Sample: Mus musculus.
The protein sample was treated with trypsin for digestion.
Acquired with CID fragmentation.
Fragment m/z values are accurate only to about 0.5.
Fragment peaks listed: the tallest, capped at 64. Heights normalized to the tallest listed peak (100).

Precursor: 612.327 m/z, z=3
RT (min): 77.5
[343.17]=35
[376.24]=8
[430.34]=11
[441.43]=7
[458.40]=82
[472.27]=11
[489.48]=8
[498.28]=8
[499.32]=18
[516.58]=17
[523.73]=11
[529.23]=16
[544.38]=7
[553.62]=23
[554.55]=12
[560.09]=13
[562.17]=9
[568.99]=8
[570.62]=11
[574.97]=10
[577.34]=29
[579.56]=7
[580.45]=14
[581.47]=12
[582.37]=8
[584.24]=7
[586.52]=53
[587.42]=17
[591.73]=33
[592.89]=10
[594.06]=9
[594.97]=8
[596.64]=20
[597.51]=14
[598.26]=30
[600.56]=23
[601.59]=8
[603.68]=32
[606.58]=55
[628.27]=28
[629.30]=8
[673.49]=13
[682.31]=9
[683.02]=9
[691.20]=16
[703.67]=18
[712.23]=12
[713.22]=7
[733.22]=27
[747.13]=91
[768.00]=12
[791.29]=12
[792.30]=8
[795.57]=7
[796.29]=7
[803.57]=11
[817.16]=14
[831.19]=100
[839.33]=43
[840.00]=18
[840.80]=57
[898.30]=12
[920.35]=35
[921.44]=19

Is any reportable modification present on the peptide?
Yes, the peptide has a TMT 6/10/11-plex tag on the N-terminus.

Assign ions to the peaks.
  343.17 y3
  472.27 y4
  458.40 y7(2+)
  768.00 y12(2+)
  529.23 b3
  791.29 b5
  920.35 b6
  553.62 b7(2+)
  682.31 b9(2+)
  747.13 b10(2+)
  795.57 b11(2+)
  831.19 b12(2+)
  628.27 y5 or b4
  606.58 prec-18(3+)
  921.44 b6+i

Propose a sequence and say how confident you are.
  [+229.1629]-AEVVYEWTREPAR - 0.99